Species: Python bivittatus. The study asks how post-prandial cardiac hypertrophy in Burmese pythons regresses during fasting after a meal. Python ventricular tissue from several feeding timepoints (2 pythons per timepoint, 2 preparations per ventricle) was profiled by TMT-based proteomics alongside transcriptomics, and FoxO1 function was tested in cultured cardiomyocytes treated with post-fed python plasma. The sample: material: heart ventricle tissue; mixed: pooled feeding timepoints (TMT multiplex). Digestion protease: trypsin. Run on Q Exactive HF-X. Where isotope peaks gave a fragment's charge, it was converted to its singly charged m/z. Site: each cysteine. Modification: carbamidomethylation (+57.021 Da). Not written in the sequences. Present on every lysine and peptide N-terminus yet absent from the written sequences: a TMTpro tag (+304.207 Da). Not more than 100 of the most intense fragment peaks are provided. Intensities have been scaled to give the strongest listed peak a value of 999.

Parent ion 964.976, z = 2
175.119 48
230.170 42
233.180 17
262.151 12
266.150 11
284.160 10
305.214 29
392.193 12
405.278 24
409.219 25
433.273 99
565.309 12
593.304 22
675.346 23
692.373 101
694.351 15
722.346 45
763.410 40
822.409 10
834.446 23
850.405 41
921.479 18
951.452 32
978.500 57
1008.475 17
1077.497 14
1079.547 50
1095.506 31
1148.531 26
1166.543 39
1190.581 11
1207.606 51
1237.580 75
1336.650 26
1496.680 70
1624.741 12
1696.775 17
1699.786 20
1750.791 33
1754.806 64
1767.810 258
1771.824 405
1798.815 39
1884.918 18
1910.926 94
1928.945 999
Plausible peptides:
1. QCEQTGSAAPSVFSR, probability 99%
Molecular formula: C74[13C]7H130N22[15N]2O28S | Calculated monoisotopic mass: 1927.9383 Da | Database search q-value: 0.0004 | Organism: Python bivittatus | Stretches of unproven order: P10-V12
Assignments: 175.119: y1, 262.151: y2, 266.150: internal PSV-18, 284.160: internal PSV, 305.214: cleaved tag, 392.193: y3-17, 405.278: a1, 409.219: y3, 433.273: b1, 565.309: a2, 593.304: b2, 675.346: y6-17, 692.373: y6, 694.351: a3, 722.346: b3, 763.410: y7, 822.409: a4, 834.446: y8, 850.405: b4, 921.479: y9, 951.452: b5, 978.500: y10, 1008.475: b6, 1077.497: b7-18, 1079.547: y11, 1095.506: b7, 1148.531: b8-18, 1166.543: b8, 1190.581: y12-17, 1207.606: y12, 1237.580: b9, 1336.650: y13, 1496.680: y14, 1928.945: parent